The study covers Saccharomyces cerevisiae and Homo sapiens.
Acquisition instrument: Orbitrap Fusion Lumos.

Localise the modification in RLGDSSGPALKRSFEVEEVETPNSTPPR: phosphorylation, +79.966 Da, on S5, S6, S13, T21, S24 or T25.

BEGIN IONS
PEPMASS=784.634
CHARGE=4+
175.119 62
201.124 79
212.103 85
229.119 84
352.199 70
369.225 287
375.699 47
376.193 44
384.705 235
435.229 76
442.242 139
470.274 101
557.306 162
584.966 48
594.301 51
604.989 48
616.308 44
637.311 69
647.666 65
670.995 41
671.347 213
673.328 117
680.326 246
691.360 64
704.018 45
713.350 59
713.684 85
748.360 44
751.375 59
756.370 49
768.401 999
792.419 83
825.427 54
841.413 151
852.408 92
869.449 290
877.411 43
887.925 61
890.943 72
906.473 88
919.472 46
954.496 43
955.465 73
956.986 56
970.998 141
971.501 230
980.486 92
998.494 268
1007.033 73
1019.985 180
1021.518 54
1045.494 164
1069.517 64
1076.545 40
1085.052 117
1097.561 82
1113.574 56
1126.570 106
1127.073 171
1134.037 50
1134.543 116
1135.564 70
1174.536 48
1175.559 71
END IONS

Supporting ion data: b(6) at 616.308, b(7) at 673.328 and b(10) at 954.496. Fit: S13, not S6. The site that agrees with b(6) at 616.308, b(7) at 673.328 and b(10) at 954.496 is S13 and not S5. S13 fits b(18)(3+) at 680.326, y(8) at 869.449 and y(9) at 998.494; the alternative, T21, fails to. S13 carries the modification: RLGDSSGPALKRS[Phospho]FEVEEVETPNSTPPR.

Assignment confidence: 0.98
Ion assignments: y(1) 175.119, y(3) 369.225, y(4) 470.274, y(5) 557.306, y(6) 671.347, y(7) 768.401, y(7)(2+) 384.705, y(8) 869.449, y(8)(2+) 435.229, y(9) 998.494, y(10) 1097.561, b(4) 442.242, b(6) 616.308, b(7) 673.328, b(9) 841.413, b(10) 954.496, b(16)(2+) 890.943, b(16)(3+) 594.301, b(17)(2+) 955.465, b(17)(3+) 637.311, b(18)(2+) 1019.985, b(18)(3+) 680.326, b(19)(2+) 1069.517, b(19)(3+) 713.350, b(20)(2+) 1134.037, b(20)(3+) 756.370, y(3)-17 352.199, y(7)-17 751.375, y(7)-18(2+) 375.699, y(7)-17(2+) 376.193, y(9)-18 980.486, b(15)-98(2+) 792.419, b(17)-98(2+) 906.473, b(18)-98(2+) 970.998, b(20)-98(2+) 1085.052, b(21)-18(2+) 1175.559, int EV-28 201.124, int PN 212.103, int EV 229.119, b(19)(3+) M+1 713.684, b(18)-98(2+) M+1 971.501, b(20)(2+) M+1 1134.543